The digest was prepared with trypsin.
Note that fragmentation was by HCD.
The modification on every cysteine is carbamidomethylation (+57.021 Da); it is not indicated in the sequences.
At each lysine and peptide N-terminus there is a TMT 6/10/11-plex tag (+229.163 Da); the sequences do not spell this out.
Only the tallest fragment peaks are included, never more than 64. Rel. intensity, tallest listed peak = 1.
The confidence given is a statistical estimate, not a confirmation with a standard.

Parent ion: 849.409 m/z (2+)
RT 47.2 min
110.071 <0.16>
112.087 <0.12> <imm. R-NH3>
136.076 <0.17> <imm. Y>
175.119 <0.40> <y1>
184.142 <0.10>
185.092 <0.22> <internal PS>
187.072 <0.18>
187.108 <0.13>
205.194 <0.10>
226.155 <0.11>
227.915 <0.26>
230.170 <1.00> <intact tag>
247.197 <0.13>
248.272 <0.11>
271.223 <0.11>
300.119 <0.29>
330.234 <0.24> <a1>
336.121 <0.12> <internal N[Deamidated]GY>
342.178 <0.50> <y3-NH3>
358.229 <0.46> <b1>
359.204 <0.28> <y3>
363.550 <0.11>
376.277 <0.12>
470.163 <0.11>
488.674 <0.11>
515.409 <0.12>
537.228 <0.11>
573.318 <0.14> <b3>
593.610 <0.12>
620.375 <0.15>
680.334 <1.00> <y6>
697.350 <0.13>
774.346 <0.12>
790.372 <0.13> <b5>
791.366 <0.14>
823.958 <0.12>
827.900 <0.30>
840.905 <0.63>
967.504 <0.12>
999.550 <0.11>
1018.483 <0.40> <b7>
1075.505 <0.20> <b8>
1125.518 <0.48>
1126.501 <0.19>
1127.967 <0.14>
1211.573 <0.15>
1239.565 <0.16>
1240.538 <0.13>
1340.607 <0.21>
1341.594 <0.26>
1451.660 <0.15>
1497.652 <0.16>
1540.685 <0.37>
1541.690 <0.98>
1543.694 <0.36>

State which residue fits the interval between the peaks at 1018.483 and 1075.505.
The observed gap, 57.022, agrees with the residue mass of glycine (G), 57.021.

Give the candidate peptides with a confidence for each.
QTNGCLN[Deamidated]GYTPSR (0.99)

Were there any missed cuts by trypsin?
None present.

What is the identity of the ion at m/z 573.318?
Identity of m/z 573.318: b3 - the first 3 residues (QTN), charge 1+.

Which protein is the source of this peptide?
Uridine-cytidine kinase 2 (UCK2, Q9BZX2), residues 237 to 249.